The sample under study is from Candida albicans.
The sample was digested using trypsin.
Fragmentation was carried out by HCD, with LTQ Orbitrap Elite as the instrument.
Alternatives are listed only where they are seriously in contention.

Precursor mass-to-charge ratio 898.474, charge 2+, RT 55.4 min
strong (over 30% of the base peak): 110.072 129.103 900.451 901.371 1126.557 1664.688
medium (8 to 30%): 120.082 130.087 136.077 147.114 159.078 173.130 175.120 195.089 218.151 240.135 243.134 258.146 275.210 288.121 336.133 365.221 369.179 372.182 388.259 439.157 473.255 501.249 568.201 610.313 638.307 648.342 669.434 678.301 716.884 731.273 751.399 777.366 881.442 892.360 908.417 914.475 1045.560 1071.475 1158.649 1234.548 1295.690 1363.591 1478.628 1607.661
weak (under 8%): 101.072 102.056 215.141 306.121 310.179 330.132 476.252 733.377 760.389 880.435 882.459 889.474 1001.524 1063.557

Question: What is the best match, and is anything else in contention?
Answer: SLYHHIAQLAEEEKK (0.99)

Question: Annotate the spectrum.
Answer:
101.072  Q immonium
102.056  E immonium
110.072  H immonium
129.103  y1-H2O+
130.087  y1-NH3+
136.077  Y immonium
147.114  y1+
173.130  a2+
275.210  y2+
330.132  internal AEE
473.255  a4+
501.249  b4+
610.313  a5+
638.307  b5+
716.884  y12++
733.377  y6+
751.399  b6+
889.474  p-H2O++
1045.560  y9+
1158.649  y10+
1295.690  y11+

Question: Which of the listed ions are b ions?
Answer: b4, b5 and b6.

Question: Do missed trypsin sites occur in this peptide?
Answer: The enzyme failed to cut after K14, giving a count of 1.

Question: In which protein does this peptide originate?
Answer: NAD(P)H quinone oxidoreductase PST3 (PST3, A0A1D8PT02), residues 11 to 25.

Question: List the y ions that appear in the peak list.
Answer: y1, y2, y6, y9, y10, y11 and y12.